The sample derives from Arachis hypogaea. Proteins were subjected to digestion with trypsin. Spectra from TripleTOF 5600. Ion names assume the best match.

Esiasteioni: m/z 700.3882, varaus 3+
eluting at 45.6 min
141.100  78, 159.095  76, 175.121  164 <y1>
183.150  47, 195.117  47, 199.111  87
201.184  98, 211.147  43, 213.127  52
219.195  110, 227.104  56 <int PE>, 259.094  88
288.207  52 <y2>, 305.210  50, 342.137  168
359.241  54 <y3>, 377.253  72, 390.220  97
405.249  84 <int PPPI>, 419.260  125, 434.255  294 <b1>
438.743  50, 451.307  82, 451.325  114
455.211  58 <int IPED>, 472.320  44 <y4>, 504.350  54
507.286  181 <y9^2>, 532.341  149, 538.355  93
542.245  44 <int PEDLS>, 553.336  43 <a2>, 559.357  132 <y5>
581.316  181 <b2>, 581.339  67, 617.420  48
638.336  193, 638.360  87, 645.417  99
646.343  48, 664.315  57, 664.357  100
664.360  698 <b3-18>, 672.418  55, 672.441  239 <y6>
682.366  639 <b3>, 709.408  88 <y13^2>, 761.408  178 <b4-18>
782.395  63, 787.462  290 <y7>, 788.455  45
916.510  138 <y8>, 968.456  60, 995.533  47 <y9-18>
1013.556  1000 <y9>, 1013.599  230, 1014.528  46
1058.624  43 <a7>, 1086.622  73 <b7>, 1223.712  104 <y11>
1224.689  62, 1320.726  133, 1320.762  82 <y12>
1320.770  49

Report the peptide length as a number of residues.
16 residues long.

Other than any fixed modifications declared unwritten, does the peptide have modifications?
Yes, specifically an iTRAQ 8-plex tag on the N-terminus.

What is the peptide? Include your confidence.
(+304.21)-EFTPPPIPEDLSIAIR, probability 0.99

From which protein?
ATP citrate synthase (Ahy_B01g055527, A0A445AWL1), residues 355 to 370; the same sequence is also encoded elsewhere (other genes: 1).

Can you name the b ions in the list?
b1, b2, b3 and b7.

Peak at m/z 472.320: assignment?
Ion y4 is the peak at m/z 472.320: the last 4 residues (IAIR), charge 1+.

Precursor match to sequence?
That is an error of -9.0 ppm, since the calculated m/z is 700.3945.